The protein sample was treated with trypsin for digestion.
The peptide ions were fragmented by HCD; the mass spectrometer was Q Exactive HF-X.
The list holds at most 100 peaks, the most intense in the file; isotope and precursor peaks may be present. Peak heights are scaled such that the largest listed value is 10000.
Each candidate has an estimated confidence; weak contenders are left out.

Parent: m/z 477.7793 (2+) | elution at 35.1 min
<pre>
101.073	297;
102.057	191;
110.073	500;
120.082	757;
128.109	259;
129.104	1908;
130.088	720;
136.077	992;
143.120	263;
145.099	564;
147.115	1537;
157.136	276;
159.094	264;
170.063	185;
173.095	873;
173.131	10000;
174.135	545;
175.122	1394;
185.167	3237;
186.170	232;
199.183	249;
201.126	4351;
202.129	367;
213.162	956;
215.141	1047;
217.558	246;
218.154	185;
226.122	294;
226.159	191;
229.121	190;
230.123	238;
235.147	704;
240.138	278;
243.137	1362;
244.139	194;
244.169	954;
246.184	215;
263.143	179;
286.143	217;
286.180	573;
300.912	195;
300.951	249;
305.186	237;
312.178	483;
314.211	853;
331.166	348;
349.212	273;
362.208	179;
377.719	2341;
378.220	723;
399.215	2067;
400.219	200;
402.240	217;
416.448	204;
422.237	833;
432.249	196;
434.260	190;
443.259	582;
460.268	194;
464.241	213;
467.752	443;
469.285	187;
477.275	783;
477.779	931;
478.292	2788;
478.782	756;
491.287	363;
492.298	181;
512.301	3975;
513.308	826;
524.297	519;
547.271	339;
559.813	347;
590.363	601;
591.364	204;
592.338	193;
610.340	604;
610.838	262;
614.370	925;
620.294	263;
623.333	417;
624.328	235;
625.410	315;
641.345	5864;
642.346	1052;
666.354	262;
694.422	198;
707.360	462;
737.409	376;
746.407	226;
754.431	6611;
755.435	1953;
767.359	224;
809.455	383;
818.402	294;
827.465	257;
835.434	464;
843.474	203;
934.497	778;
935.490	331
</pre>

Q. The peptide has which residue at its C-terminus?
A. Residue: arginine (R).

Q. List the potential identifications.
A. SIIEISHR (0.99)

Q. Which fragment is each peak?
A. Imm-E at 102.057; Imm-H at 110.073; a(2) at 173.131; a(2) M+1 at 174.135; y(1) at 175.122; b(2) at 201.126; b(2) M+1 at 202.129; int. IE-CO at 215.141; int. IE at 243.137; int. IE M+1 at 244.139; b(3) at 314.211; y(6)^2 at 377.719; y(6)^2 M+1 at 378.220; y(3) at 399.215; y(3) M+1 at 400.219; y(7)^2 at 434.260; b(4) at 443.259; precursor^2 at 477.779; y(4) at 512.301; y(4) M+1 at 513.308; y(5)-H2O at 623.333; y(5) at 641.345; y(5) M+1 at 642.346; y(6)-NH3 at 737.409; y(6) at 754.431; y(6) M+1 at 755.435

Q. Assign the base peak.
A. For m/z 173.131, the assignment is a(2): the first 2 residues (SI), charge 1+, minus CO.